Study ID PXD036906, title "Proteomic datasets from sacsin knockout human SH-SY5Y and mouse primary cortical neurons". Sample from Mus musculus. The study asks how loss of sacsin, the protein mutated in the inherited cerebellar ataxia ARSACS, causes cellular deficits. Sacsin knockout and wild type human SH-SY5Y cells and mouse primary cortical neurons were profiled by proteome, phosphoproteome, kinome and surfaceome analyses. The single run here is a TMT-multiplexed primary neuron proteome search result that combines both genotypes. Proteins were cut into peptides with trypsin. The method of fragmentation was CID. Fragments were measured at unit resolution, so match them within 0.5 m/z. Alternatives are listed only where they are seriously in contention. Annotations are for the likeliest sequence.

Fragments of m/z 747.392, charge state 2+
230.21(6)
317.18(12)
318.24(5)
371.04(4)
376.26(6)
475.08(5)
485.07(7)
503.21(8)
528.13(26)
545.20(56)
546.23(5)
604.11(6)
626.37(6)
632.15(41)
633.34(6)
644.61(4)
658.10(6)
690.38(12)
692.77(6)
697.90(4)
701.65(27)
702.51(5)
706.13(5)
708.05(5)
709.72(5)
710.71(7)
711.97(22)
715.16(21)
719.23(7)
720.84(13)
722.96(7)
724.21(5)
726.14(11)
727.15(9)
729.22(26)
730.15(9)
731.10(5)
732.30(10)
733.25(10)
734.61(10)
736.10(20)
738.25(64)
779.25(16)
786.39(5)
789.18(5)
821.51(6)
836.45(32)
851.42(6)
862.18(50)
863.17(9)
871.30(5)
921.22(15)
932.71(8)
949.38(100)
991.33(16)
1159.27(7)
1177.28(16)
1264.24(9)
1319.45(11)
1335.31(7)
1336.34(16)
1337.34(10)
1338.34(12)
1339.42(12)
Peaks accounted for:
y4 545.20
y5 658.10
y6 715.16
y7 862.18
y8 991.33
y9 1177.28
b1 317.18
b2 503.21
b3 632.15
b4 779.25
b5 836.45
b6 949.38
b9 1319.45
y4-NH3 528.13
b2-H2O 485.07
a2 475.08
a3 604.11
parent-H2O^2+ 738.25
y4 M+1 546.23
b3 M+1 633.34
y7 M+1 863.17
Best hit: (tmt)-SWEFGIPLC(cam)R (high)
Modified residues: a TMT 6/10/11-plex tag on the N-terminus and carbamidomethylation on C9 | Monoisotopic mass: 1492.7700 Da | Explained intensity: 57% | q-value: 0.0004 | Organism: Mus musculus | Observed mass: 1492.769 Da